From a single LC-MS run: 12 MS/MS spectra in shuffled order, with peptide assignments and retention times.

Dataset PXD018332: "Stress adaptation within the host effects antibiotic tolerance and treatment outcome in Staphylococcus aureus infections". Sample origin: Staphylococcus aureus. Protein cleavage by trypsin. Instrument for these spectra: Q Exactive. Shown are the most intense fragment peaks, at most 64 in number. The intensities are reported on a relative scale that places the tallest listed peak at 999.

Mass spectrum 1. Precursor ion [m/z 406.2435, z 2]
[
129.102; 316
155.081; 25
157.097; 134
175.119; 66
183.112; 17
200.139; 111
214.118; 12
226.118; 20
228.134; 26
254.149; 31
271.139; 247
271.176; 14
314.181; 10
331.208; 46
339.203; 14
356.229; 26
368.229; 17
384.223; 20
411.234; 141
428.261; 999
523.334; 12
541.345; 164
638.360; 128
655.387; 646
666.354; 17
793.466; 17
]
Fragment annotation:
| m/z | ion |
|---|---|
| 175.119 | y1 |
| 331.208 | y3 |
| 428.261 | y4 |
| 541.345 | y5 |
| 271.176 | y5++ |
| 655.387 | y6 |
| 157.097 | b2 |
| 271.139 | b3 |
| 384.223 | b4 |
| 314.181 | y3-NH3 |
| 411.234 | y4-NH3 |
| 638.360 | y6-NH3 |
| 129.102 | a2 |
| 356.229 | a4 |
| 155.081 | PG internal |
| 200.139 | NL-CO internal |
| 214.118 | VN internal |
| 228.134 | NL internal |
| 254.149 | PGV internal |
Top candidate: GVNLPGVR (prob. 99%)
Elution time: 36.1 minutes

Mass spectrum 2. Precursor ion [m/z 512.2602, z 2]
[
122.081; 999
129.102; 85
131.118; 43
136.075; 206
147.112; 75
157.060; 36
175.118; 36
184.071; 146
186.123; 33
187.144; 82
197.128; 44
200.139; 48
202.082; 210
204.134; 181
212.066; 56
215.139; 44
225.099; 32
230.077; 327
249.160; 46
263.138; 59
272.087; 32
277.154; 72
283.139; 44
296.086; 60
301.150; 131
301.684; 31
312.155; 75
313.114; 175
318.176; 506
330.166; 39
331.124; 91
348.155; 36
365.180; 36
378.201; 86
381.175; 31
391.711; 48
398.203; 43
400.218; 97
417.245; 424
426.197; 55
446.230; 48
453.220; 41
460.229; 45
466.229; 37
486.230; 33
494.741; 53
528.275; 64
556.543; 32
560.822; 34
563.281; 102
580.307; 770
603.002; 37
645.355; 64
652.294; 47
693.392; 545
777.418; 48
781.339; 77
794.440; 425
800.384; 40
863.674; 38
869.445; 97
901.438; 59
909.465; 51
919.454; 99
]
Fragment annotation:
| m/z | ion |
|---|---|
| 147.112 | y1 |
| 204.134 | y2 |
| 318.176 | y3 |
| 417.245 | y4 |
| 580.307 | y5 |
| 693.392 | y6 |
| 794.440 | y7 |
| 909.465 | y8 |
| 230.077 | b2 |
| 331.124 | b3 |
| 129.102 | y1-H2O |
| 186.123 | y2-H2O |
| 301.150 | y3-NH3 |
| 400.218 | y4-NH3 |
| 563.281 | y5-NH3 |
| 777.418 | y7-NH3 |
| 446.230 | y8-H2O++ |
| 212.066 | b2-H2O |
| 313.114 | b3-H2O |
| 426.197 | b4-H2O |
| 202.082 | a2 |
| 187.144 | TL-CO internal |
| 197.128 | TL-H2O internal |
| 215.139 | TL internal |
| 249.160 | LY-CO internal |
| 263.138 | YV internal |
| 277.154 | LY internal |
| 312.155 | DTL-H2O internal |
| 330.166 | DTL internal |
| 378.201 | TLY internal |
| 136.075 | Y immonium |
Top candidate: NDTLYVNGK (prob. 99%)
Elution time: 23.6 minutes

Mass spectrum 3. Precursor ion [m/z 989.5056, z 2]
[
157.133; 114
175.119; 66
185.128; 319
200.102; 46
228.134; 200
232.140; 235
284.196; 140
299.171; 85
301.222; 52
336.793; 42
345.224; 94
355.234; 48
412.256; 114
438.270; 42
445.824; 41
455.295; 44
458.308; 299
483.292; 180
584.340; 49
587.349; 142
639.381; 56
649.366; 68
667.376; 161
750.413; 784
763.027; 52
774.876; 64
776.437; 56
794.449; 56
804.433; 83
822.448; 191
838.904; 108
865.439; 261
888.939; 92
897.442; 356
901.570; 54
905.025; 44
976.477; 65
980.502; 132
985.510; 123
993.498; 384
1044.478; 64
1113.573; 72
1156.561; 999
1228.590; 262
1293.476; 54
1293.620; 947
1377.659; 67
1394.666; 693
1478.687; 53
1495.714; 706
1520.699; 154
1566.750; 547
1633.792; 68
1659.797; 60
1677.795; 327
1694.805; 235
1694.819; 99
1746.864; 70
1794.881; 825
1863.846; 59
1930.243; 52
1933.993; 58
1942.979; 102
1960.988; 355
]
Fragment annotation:
| m/z | ion |
|---|---|
| 175.119 | y1 |
| 232.140 | y2 |
| 345.224 | y3 |
| 458.308 | y4 |
| 587.349 | y5 |
| 750.413 | y6 |
| 865.439 | y7 |
| 993.498 | y8 |
| 1156.561 | y9 |
| 1293.620 | y10 |
| 1394.666 | y11 |
| 1495.714 | y12 |
| 1566.750 | y13 |
| 1694.819 | y14 |
| 897.442 | y15++ |
| 185.128 | b2 |
| 284.196 | b3 |
| 412.256 | b4 |
| 483.292 | b5 |
| 584.340 | b6 |
| 822.448 | b8 |
| 985.510 | b9 |
| 1113.573 | b10 |
| 1228.590 | b11 |
| 1520.699 | b13 |
| 1633.792 | b14 |
| 1746.864 | b15 |
| 976.477 | y8-NH3 |
| 1478.687 | y12-NH3 |
| 774.876 | y13-H2O++ |
| 1677.795 | y14-NH3 |
| 838.904 | y14-H2O++ |
| 667.376 | b7-H2O |
| 804.433 | b8-H2O |
| 157.133 | a2 |
| 455.295 | a5 |
| 794.449 | a8 |
| 980.502 | precursor-H2O++ |
| 200.102 | QA internal |
| 228.134 | VQ internal |
| 299.171 | VQA internal |
Top candidate: AIVQATTHYQDYELIGR (prob. 99%)
Elution time: 47.3 minutes

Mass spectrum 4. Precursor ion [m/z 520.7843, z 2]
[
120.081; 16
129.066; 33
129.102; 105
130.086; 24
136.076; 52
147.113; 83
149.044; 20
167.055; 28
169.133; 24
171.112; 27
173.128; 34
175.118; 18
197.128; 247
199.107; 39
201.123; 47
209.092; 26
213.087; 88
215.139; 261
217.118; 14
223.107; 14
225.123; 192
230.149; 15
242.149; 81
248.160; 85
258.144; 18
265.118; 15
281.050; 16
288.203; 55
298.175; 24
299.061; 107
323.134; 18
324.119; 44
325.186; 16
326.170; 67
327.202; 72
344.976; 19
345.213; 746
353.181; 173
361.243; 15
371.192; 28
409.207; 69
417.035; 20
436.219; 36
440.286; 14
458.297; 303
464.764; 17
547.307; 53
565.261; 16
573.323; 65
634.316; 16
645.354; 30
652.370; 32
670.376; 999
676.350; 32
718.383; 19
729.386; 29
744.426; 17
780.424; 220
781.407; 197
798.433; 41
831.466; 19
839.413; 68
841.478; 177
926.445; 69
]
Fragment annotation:
| m/z | ion |
|---|---|
| 147.113 | y1 |
| 248.160 | y2 |
| 345.213 | y3 |
| 458.297 | y4 |
| 573.323 | y5 |
| 670.376 | y6 |
| 798.433 | y7 |
| 371.192 | b3 |
| 129.102 | y1-H2O |
| 130.086 | y1-NH3 |
| 230.149 | y2-H2O |
| 327.202 | y3-H2O |
| 440.286 | y4-H2O |
| 652.370 | y6-H2O |
| 780.424 | y7-H2O |
| 781.407 | y7-NH3 |
| 225.123 | b2-H2O |
| 353.181 | b3-H2O |
| 565.261 | b5-H2O |
| 215.139 | a2 |
| 171.112 | PT-CO internal |
| 199.107 | PT internal |
| 213.087 | PD internal |
| 242.149 | LQ internal |
| 326.170 | PDI internal |
Top candidate: ELQPDIPTK (prob. 99%)
Elution time: 32.4 minutes

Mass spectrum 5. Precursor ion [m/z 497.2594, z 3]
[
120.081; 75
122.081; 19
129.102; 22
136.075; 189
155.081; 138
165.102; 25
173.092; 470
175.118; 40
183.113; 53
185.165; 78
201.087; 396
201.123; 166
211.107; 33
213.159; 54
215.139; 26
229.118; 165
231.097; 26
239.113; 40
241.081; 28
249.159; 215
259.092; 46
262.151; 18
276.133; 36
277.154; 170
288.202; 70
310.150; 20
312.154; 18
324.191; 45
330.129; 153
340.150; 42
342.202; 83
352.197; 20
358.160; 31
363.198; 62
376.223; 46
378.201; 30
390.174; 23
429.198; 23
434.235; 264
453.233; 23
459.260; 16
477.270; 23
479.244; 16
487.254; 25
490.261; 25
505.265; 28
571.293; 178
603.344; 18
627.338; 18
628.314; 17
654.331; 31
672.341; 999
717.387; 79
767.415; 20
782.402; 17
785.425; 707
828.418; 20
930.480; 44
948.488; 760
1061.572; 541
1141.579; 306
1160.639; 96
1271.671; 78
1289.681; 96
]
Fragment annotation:
| m/z | ion |
|---|---|
| 175.118 | y1 |
| 262.151 | y2 |
| 363.198 | y3 |
| 434.235 | y4 |
| 571.293 | y5 |
| 672.341 | y6 |
| 785.425 | y7 |
| 948.488 | y8 |
| 1061.572 | y9 |
| 1160.639 | y10 |
| 1289.681 | y11 |
| 201.087 | b2 |
| 330.129 | b3 |
| 429.198 | b4 |
| 654.331 | y6-H2O |
| 767.415 | y7-H2O |
| 930.480 | y8-H2O |
| 1271.671 | y11-H2O |
| 173.092 | a2 |
| 185.165 | VL-CO internal |
| 201.123 | EV-CO internal |
| 211.107 | EV-H2O internal |
| 213.159 | VL internal |
| 215.139 | IT internal |
| 229.118 | EV internal |
| 231.097 | EE-CO internal |
| 239.113 | TH internal |
| 241.081 | EE-H2O internal |
| 249.159 | LY-CO internal |
| 259.092 | EE internal |
| 277.154 | LY internal |
| 310.150 | THA internal |
| 324.191 | EVL-H2O internal |
| 340.150 | EEV-H2O internal |
| 342.202 | EVL internal |
| 352.197 | ITH internal |
| 358.160 | EEV internal |
| 376.223 | VLY internal |
| 378.201 | YIT internal |
| 505.265 | EVLY internal |
| 136.075 | Y immonium |
Top candidate: AEEVLYITHATSR (prob. 99%)
Elution time: 38.1 minutes

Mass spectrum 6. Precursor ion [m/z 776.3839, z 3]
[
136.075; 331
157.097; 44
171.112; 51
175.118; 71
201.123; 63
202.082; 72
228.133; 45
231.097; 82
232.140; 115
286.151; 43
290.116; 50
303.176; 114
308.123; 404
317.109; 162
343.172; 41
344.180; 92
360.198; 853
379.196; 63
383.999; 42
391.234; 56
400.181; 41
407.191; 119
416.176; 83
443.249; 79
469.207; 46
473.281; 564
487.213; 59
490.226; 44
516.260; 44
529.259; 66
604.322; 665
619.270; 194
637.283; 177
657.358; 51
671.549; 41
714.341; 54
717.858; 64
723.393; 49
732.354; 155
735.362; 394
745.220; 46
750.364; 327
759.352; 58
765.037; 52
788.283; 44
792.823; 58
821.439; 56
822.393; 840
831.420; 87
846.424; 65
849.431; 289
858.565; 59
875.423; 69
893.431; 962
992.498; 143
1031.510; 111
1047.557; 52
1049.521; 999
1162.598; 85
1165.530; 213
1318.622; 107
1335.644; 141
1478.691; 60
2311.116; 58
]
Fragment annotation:
| m/z | ion |
|---|---|
| 175.118 | y1 |
| 232.140 | y2 |
| 303.176 | y3 |
| 360.198 | y4 |
| 473.281 | y5 |
| 604.322 | y6 |
| 735.362 | y7 |
| 822.393 | y8 |
| 893.431 | y9 |
| 992.498 | y10 |
| 1049.521 | y11 |
| 1162.598 | y12 |
| 1478.691 | y15 |
| 308.123 | b3 |
| 407.191 | b4 |
| 637.283 | b6 |
| 750.364 | b7 |
| 849.431 | b8 |
| 1165.530 | b11 |
| 1335.644 | b13 |
| 286.151 | y3-NH3 |
| 343.172 | y4-NH3 |
| 875.423 | y9-H2O |
| 1031.510 | y11-H2O |
| 516.260 | y11-H2O++ |
| 290.116 | b3-H2O |
| 490.226 | b5-H2O |
| 619.270 | b6-H2O |
| 732.354 | b7-H2O |
| 831.420 | b8-H2O |
| 1318.622 | b13-NH3 |
| 379.196 | a4 |
| 821.439 | a8 |
| 157.097 | GV internal |
| 171.112 | IG internal |
| 201.123 | VT internal |
| 202.082 | SN internal |
| 228.133 | GVA internal |
| 231.097 | TE internal |
| 317.109 | SND internal |
| 344.180 | TEL internal |
| 400.181 | NDIG internal |
| 416.176 | VSND internal |
| 443.249 | VTEL internal |
| 136.075 | Y immonium |
Top candidate: SGYVTELVSNDIGVASMMLGAGR (prob. 99%)
Elution time: 87.8 minutes

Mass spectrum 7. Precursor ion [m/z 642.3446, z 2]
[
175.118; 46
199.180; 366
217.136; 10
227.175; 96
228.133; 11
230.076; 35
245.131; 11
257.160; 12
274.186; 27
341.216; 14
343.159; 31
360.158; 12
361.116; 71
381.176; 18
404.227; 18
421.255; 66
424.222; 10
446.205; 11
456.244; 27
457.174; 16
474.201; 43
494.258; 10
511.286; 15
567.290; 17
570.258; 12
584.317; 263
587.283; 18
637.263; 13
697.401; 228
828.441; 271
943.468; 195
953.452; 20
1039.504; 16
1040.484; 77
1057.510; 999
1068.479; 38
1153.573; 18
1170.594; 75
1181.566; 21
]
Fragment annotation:
| m/z | ion |
|---|---|
| 175.118 | y1 |
| 274.186 | y2 |
| 421.255 | y3 |
| 584.317 | y4 |
| 697.401 | y5 |
| 828.441 | y6 |
| 943.468 | y7 |
| 1057.510 | y8 |
| 1170.594 | y9 |
| 227.175 | b2 |
| 341.216 | b3 |
| 456.244 | b4 |
| 587.283 | b5 |
| 257.160 | y2-NH3 |
| 404.227 | y3-NH3 |
| 567.290 | y4-NH3 |
| 1039.504 | y8-H2O |
| 1040.484 | y8-NH3 |
| 1153.573 | y9-NH3 |
| 570.258 | b5-NH3 |
| 199.180 | a2 |
| 217.136 | MI-CO internal |
| 228.133 | IN internal |
| 230.076 | ND internal |
| 245.131 | MI internal |
| 343.159 | IND internal |
| 360.158 | DMI internal |
| 361.116 | NDM internal |
| 424.222 | IYF internal |
| 474.201 | INDM internal |
Top candidate: LINDMIYFVR (prob. 99%)
Elution time: 67.8 minutes

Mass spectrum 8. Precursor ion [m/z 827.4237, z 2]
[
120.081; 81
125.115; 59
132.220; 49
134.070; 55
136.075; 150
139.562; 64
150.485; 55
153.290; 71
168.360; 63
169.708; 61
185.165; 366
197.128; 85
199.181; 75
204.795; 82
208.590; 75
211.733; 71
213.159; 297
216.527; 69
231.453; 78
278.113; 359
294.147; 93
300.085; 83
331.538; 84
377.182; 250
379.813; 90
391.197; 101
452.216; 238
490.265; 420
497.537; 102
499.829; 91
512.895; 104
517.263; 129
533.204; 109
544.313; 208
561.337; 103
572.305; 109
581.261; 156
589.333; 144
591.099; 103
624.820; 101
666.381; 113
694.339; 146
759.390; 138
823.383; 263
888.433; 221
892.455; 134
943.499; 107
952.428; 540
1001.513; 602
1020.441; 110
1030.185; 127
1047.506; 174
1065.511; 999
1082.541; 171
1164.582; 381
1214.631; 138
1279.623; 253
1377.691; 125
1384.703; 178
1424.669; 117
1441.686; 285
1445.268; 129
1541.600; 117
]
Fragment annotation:
| m/z | ion |
|---|---|
| 294.147 | y2 |
| 452.216 | y4 |
| 581.261 | y5 |
| 694.339 | y6 |
| 823.383 | y7 |
| 952.428 | y8 |
| 1065.511 | y9 |
| 1164.582 | y10 |
| 1441.686 | y12 |
| 213.159 | b2 |
| 490.265 | b4 |
| 589.333 | b5 |
| 517.263 | y5-CH4SO |
| 759.390 | y7-CH4SO |
| 888.433 | y8-CH4SO |
| 1001.513 | y9-CH4SO |
| 1047.506 | y9-H2O |
| 1214.631 | y11-CH4SO |
| 1377.691 | y12-CH4SO |
| 1424.669 | y12-NH3 |
| 572.305 | b5-NH3 |
| 185.165 | a2 |
| 561.337 | a5 |
| 278.113 | YN internal |
| 377.182 | YNV internal |
| 391.197 | IYN internal |
| 136.075 | Y immonium |
Top candidate: VIYNVIEEIESAM(+15.99)K (prob. 99%)
Elution time: 72.1 minutes

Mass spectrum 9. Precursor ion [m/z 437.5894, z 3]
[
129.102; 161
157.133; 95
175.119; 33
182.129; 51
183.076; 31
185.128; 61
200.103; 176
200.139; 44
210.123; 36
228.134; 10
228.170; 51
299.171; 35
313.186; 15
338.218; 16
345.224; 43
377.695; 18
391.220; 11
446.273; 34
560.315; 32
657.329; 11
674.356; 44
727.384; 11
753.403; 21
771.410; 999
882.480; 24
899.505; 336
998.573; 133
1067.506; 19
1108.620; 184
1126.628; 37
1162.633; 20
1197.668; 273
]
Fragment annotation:
| m/z | ion |
|---|---|
| 175.119 | y1 |
| 345.224 | y3 |
| 446.273 | y4 |
| 560.315 | y5 |
| 674.356 | y6 |
| 771.410 | y7 |
| 899.505 | y8 |
| 998.573 | y9 |
| 1126.628 | y10 |
| 1197.668 | y11 |
| 185.128 | b2 |
| 313.186 | b3 |
| 657.329 | y6-NH3 |
| 753.403 | y7-H2O |
| 377.695 | y7-NH3++ |
| 882.480 | y8-NH3 |
| 1108.620 | y10-H2O |
| 157.133 | a2 |
| 200.103 | AQ internal |
| 200.139 | QV-CO internal |
| 228.134 | QV internal |
| 228.170 | VK internal |
| 299.171 | AQV internal |
Top candidate: IAQVKPNNTGIR (prob. 99%)
Elution time: 20.7 minutes

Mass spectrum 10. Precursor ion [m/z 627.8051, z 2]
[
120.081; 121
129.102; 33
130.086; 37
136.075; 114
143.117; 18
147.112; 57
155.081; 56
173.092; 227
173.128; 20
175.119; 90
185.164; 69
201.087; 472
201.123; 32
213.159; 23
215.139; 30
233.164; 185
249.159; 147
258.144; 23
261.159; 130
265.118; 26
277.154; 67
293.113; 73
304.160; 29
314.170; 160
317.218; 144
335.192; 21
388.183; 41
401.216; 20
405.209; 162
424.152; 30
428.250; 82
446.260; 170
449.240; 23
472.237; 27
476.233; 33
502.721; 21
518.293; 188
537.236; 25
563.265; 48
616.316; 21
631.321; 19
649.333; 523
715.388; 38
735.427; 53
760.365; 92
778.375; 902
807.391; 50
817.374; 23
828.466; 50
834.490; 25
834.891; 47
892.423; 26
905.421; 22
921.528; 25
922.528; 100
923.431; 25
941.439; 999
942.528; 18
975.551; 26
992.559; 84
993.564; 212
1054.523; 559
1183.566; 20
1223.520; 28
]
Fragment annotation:
| m/z | ion |
|---|---|
| 175.119 | y1 |
| 304.160 | y2 |
| 405.209 | y3 |
| 518.293 | y4 |
| 649.333 | y5 |
| 778.375 | y6 |
| 941.439 | y7 |
| 1054.523 | y8 |
| 1183.566 | y9 |
| 201.087 | b2 |
| 314.170 | b3 |
| 388.183 | y3-NH3 |
| 631.321 | y5-H2O |
| 760.365 | y6-H2O |
| 923.431 | y7-H2O |
| 173.092 | a2 |
| 215.139 | LT internal |
| 249.159 | LY-CO internal |
| 265.118 | YE-CO internal |
| 277.154 | LY internal |
| 293.113 | YE internal |
| 424.152 | YEM internal |
| 537.236 | LYEM internal |
| 136.075 | Y immonium |
Top candidate: AELYEMLTER (prob. 99%)
Elution time: 56.5 minutes

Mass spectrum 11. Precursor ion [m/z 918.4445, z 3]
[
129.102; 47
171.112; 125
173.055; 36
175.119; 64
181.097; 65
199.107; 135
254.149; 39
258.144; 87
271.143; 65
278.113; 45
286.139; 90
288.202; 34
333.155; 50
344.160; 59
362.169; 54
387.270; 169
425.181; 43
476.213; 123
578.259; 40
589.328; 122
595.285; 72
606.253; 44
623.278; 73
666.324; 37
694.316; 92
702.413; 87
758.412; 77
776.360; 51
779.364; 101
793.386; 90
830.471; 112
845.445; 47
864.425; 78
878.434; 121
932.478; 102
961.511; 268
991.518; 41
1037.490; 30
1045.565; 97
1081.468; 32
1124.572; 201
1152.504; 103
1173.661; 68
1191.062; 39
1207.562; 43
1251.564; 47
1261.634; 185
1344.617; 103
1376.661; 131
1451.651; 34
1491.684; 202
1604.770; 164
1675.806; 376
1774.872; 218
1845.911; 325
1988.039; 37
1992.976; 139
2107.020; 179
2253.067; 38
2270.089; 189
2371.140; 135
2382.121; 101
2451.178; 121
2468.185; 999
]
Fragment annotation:
| m/z | ion |
|---|---|
| 175.119 | y1 |
| 288.202 | y2 |
| 387.270 | y3 |
| 589.328 | y5 |
| 702.413 | y6 |
| 830.471 | y7 |
| 961.511 | y8 |
| 1124.572 | y9 |
| 1261.634 | y10 |
| 1376.661 | y11 |
| 1491.684 | y12 |
| 1604.770 | y13 |
| 1675.806 | y14 |
| 1774.872 | y15 |
| 1845.911 | y16 |
| 1992.976 | y17 |
| 2107.020 | y18 |
| 2270.089 | y19 |
| 2371.140 | y20 |
| 2468.185 | y21 |
| 173.055 | b2 |
| 286.139 | b3 |
| 2253.067 | y19-NH3 |
| 2451.178 | y21-NH3 |
| 258.144 | a3 |
| 171.112 | GI internal |
| 181.097 | PT-H2O internal |
| 199.107 | PT internal |
| 278.113 | YN internal |
| 333.155 | NFA internal |
| 344.160 | PTY-H2O internal |
| 362.169 | PTY internal |
| 425.181 | YNF internal |
| 476.213 | PTYN internal |
| 623.278 | PTYNF internal |
| 694.316 | PTYNFA internal |
Top candidate: DGIPTYNFAVAIDDHYMQISDVIR (prob. 99%)
Elution time: 82.5 minutes

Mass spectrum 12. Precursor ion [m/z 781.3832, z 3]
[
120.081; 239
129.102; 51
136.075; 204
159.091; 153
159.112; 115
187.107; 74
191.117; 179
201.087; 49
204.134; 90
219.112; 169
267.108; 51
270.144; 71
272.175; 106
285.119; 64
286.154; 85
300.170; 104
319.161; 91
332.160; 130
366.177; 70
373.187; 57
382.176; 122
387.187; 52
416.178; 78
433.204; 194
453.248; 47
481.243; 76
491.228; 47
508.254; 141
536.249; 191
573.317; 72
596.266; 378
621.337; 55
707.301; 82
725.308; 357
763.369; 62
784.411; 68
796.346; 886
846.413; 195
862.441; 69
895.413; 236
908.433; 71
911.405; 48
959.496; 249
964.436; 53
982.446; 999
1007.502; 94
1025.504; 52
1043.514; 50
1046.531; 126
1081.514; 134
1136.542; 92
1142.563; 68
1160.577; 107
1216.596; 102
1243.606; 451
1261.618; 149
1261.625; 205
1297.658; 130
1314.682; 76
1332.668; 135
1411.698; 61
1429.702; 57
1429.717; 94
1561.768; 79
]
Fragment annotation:
| m/z | ion |
|---|---|
| 204.134 | y2 |
| 319.161 | y3 |
| 433.204 | y4 |
| 596.266 | y5 |
| 725.308 | y6 |
| 796.346 | y7 |
| 895.413 | y8 |
| 982.446 | y9 |
| 1081.514 | y10 |
| 219.112 | b2 |
| 382.176 | b3 |
| 481.243 | b4 |
| 846.413 | b7 |
| 959.496 | b8 |
| 1046.531 | b9 |
| 1160.577 | b10 |
| 1261.618 | b11 |
| 129.102 | y1-H2O |
| 187.107 | y2-NH3 |
| 416.178 | y4-NH3 |
| 707.301 | y6-H2O |
| 964.436 | y9-H2O |
| 1142.563 | b10-H2O |
| 1243.606 | b11-H2O |
| 1429.717 | b13-H2O |
| 191.117 | a2 |
| 453.248 | a4 |
| 201.087 | AE internal |
| 267.108 | HE internal |
| 366.177 | VHE internal |
| 387.187 | SVAE internal |
| 120.081 | F immonium |
| 136.075 | Y immonium |
Top candidate: FAYVVHELSNTVSVAEYNDGK (prob. 99%)
Elution time: 55.8 minutes